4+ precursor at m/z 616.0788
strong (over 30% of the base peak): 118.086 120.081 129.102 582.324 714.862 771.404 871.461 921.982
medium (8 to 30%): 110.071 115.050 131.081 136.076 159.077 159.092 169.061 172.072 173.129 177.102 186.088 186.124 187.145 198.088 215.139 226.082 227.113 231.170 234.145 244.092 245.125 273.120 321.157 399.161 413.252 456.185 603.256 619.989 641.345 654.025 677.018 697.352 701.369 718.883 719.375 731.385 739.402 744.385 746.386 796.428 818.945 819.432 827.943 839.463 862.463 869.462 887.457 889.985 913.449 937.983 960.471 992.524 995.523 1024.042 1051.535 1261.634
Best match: GQKVGEFSGANKEKLEATINELV, highly likely
Mods: none
Molecular formula: C107H177N29O37
Calculated monoisotopic mass: 2460.2860 Da
Mass error: +0.0 ppm
Intensity explained: 19%
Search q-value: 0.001
Taxon: Homo sapiens
Measured neutral mass: 2460.286 Da
Order not fixed by the main ion series: G1-Q2, K3-V4, G5-F7, S8-A17, I19-N20
Interpreted peaks:
y1: 118.09
y2: 231.17
b2: 186.09
b4: 413.25
b7: 746.39
b17^2: 887.46
b18^2: 937.98
b20^3: 701.37
b21^3: 744.39
b2-17: 169.06
imm. F: 120.08

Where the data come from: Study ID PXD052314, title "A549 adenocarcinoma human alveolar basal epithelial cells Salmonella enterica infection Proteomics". Species listed for the study: Escherichia coli and Homo sapiens. The peptides were analyzed without enzymatic digestion. Setup: Orbitrap Exploris 480, HCD.